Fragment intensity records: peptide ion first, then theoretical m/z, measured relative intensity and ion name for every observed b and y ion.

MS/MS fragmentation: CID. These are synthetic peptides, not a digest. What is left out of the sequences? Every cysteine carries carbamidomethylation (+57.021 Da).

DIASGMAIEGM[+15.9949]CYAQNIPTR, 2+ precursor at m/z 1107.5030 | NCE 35
373.219[100.0] y3
444.209[2.2] b5
486.303[22.8] y4
575.249[4.3] b6
600.346[28.3] y5
646.286[13.0] b7
728.405[38.0] y6
759.371[17.4] b8
784.863[1.1] y13²⁺
799.442[38.0] y7
820.382[2.2] y14²⁺
885.902[2.2] y15²⁺
888.413[18.5] b9
914.413[6.5] y16²⁺
945.435[4.3] b10
957.929[18.5] y17²⁺
962.505[16.3] y8
993.448[16.3] y18²⁺
1049.990[4.3] y19²⁺
1092.470[9.8] b11
1122.536[22.8] y9
1252.501[6.5] b12
1269.571[9.8] y10
1326.593[64.1] y11
1415.564[12.0] b13
1455.635[62.0] y12
1486.601[15.2] b14
1568.720[16.3] y13
1614.660[14.1] b15
1639.757[12.0] y14
1728.703[10.9] b16
1827.819[2.2] y16
1841.787[90.2] b17

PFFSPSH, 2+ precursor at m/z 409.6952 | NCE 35
156.077[4.0] y1
243.109[4.0] y2
245.128[21.0] b2
287.635[3.0] y5²⁺
340.162[7.0] y3
361.169[4.0] y6²⁺
392.197[100.0] b3
427.194[12.0] y4
479.229[3.0] b4
574.262[64.0] y5
576.282[2.0] b5
663.314[4.0] b6
721.330[8.0] y6

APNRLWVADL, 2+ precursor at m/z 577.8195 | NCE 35
247.129[17.0] y2
318.166[10.0] y3
369.706[3.0] b6²⁺
417.234[13.0] y4
419.240[15.0] b7²⁺
439.241[5.0] b4
454.759[16.0] b8²⁺
493.775[2.0] y8²⁺
512.272[100.0] b9²⁺
542.301[9.0] y9²⁺
552.325[20.0] b5
603.314[7.0] y5
716.398[2.0] y6
738.405[42.0] b6
837.473[62.0] b7
908.510[32.0] b8
986.542[2.0] y8
1023.537[5.0] b9

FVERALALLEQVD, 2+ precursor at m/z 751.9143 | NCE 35
233.113[6.2] y2
361.172[9.9] y3
490.214[33.3] y4
507.311[3.7] b9²⁺
532.288[3.7] b4
564.325[2.5] y10²⁺
571.832[12.3] b10²⁺
603.298[61.7] y5
628.846[33.3] y11²⁺
635.861[72.9] b11²⁺
678.380[1.2] y12²⁺
685.396[97.5] b12²⁺
716.383[67.9] y6
787.420[60.5] y7
900.504[93.8] y8
971.541[2.5] y9
1013.614[100.0] b9
1127.642[1.2] y10
1142.657[27.1] b10
1256.684[3.7] y11
1270.715[17.3] b11

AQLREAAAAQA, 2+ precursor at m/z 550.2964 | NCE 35
200.103[18.0] b2
218.114[11.0] y2
289.151[12.0] y3
313.187[1.0] b3
360.188[6.0] y4
370.706[2.0] b7²⁺
406.225[16.0] b8²⁺
431.225[5.0] y5
441.743[52.0] b9²⁺
450.749[10.0] y9²⁺
469.288[4.0] b4
502.262[3.0] y6
505.773[100.0] b10²⁺
514.778[7.0] y10²⁺
598.331[2.0] b5
631.305[2.0] y7
669.368[11.0] b6
740.405[26.0] b7
787.406[2.0] y8
811.442[46.0] b8
882.479[48.0] b9
900.490[3.0] y9

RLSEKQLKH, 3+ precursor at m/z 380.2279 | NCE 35
156.077[39.0] y1
263.161[3.0] y4²⁺
270.192[4.0] b2
284.172[2.0] y2
307.685[2.0] b5²⁺
327.208[7.0] y5²⁺
357.224[4.0] b3
371.714[36.0] b6²⁺
391.730[1.0] y6²⁺
397.256[6.0] y3
428.256[5.0] b7²⁺
486.267[10.0] b4
492.303[100.0] b8²⁺
525.314[5.0] y4
614.362[9.0] b5
742.421[1.0] b6
855.505[2.0] b7